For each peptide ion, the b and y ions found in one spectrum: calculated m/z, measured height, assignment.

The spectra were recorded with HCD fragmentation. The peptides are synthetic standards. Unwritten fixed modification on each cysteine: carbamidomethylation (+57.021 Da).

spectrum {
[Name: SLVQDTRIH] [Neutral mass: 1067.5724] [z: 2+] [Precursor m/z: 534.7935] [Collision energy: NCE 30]
156.077|280 (y1)
201.123|930 (b2)
269.161|60 (y2)
300.192|180 (b3)
385.201|200 (y6^2)
425.262|50 (y3)
428.250|20 (b4)
434.735|790 (y7^2)
491.277|90 (y8^2)
526.310|430 (y4)
641.337|560 (y5)
769.395|1000 (y6)
800.426|80 (b7)
868.464|550 (y7)
913.510|130 (b8)
}

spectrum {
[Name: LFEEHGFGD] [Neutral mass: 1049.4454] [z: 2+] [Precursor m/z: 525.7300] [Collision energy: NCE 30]
134.045|150 (y1)
191.066|230 (y2)
261.160|330 (b2)
469.188|140 (y8^2)
532.215|250 (y5)
661.258|130 (y6)
790.300|1000 (y7)
860.394|160 (b7)
917.415|80 (b8)
937.369|730 (y8)
}

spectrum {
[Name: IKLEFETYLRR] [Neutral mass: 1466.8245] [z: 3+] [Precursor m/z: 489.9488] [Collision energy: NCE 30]
175.119|40 (y1)
242.186|40 (b2)
354.711|40 (y5^2)
355.270|10 (b3)
492.767|100 (y7^2)
557.288|180 (y8^2)
613.830|1000 (y9^2)
677.878|310 (y10^2)
}

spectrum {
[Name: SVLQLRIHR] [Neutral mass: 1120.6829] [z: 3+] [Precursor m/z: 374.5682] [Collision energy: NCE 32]
175.119|300 (y1)
187.108|80 (b2)
312.178|30 (y2)
347.727|50 (y5^2)
411.756|120 (y6^2)
425.262|50 (y3)
468.299|1000 (y7^2)
517.833|70 (y8^2)
}

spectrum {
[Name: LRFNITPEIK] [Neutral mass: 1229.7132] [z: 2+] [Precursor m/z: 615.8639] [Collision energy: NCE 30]
147.113|320 (y1)
260.197|420 (y2)
270.192|20 (b2)
373.221|40 (b6^2)
389.239|20 (y3)
421.748|40 (b7^2)
486.292|260 (y4)
531.304|20 (b4)
542.811|20 (b9^2)
559.322|20 (y9^2)
587.340|50 (y5)
644.388|90 (b5)
700.424|20 (y6)
745.436|400 (b6)
814.467|20 (y7)
961.535|50 (y8)
971.531|1000 (b8)
1084.615|250 (b9)
1117.636|20 (y9)
}

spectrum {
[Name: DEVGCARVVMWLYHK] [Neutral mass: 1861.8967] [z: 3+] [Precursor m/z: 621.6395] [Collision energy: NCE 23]
245.077|550 (b2)
284.172|10 (y2)
344.145|110 (b3)
373.703|20 (y5^2)
394.671|20 (b7^2)
401.167|10 (b4)
439.223|30 (y6^2)
444.206|30 (b8^2)
447.235|30 (y3)
493.740|20 (b9^2)
559.260|10 (b10^2)
560.319|40 (y4)
651.861|40 (y10^2)
731.876|70 (y11^2)
746.398|60 (y5)
760.387|1000 (y12^2)
809.921|920 (y13^2)
877.439|90 (y6)
887.404|40 (b8)
986.472|20 (b9)
1117.513|10 (b10)
}

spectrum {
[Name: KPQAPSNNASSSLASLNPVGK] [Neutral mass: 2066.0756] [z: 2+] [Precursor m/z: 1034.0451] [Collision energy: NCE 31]
147.113|50 (y1)
204.134|300 (y2)
226.155|140 (b2)
303.203|70 (y3)
354.214|110 (b3)
400.255|1000 (y4)
425.251|360 (b4)
514.298|270 (y5)
585.281|40 (b12^2)
627.382|60 (y6)
641.823|50 (b13^2)
677.341|40 (b14^2)
714.414|150 (y7)
720.857|60 (b15^2)
785.452|110 (y8)
821.923|70 (y17^2)
834.421|50 (b17^2)
857.442|40 (y18^2)
969.998|180 (y20^2)
985.568|50 (y10)
995.490|40 (b10)
1072.600|50 (y11)
1082.522|40 (b11)
1159.632|50 (y12)
1169.555|40 (b12)
1230.669|50 (y13)
1282.639|80 (b13)
1344.712|60 (y14)
1353.676|120 (b14)
1440.708|80 (b15)
1458.755|40 (y15)
1553.792|160 (b16)
1642.839|240 (y17)
1667.835|370 (b17)
1713.877|70 (y18)
1863.956|40 (b19)
}

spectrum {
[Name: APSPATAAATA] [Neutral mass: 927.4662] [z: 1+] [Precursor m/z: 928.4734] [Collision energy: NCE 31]
169.097|520 (b2)
191.103|50 (y2)
256.129|420 (b3)
353.182|710 (b4)
424.219|420 (b5)
525.267|620 (b6)
596.304|1000 (b7)
667.341|900 (b8)
673.352|480 (y8)
738.378|500 (b9)
839.426|140 (b10)
857.436|80 (y10)
}

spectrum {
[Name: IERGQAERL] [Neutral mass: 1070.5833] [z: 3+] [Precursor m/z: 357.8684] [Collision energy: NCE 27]
288.203|20 (y2)
415.236|140 (y7^2)
417.246|30 (y3)
470.752|90 (b8^2)
479.757|1000 (y8^2)
488.283|50 (y4)
673.363|10 (y6)
}